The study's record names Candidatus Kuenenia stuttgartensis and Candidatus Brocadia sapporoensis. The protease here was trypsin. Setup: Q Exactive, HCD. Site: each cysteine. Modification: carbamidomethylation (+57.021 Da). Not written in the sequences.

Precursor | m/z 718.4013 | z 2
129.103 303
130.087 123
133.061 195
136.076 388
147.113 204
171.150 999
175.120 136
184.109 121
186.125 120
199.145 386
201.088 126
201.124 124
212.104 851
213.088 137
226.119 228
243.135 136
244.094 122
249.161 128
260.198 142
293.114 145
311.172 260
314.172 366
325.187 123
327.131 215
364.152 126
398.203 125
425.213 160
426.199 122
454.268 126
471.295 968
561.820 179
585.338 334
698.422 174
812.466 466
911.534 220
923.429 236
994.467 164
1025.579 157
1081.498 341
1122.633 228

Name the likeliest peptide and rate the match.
{"VVDPNVNLNPNLK": "firm, 99%"}

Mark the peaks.
171.150: a2
471.295: y4
212.104: PN internal
812.466: y7
199.145: b2
314.172: b3
585.338: y5
129.103: y1-H2O
311.172: PNV internal
1122.633: y10
911.534: y8
327.131: DPN internal
147.113: y1
561.820: y10++
698.422: y6
425.213: PNVN internal
1025.579: y9
260.198: y2
213.088: DP internal
454.268: y4-NH3
130.087: y1-NH3
325.187: LNP internal
426.199: VDPN internal
184.109: PN-CO internal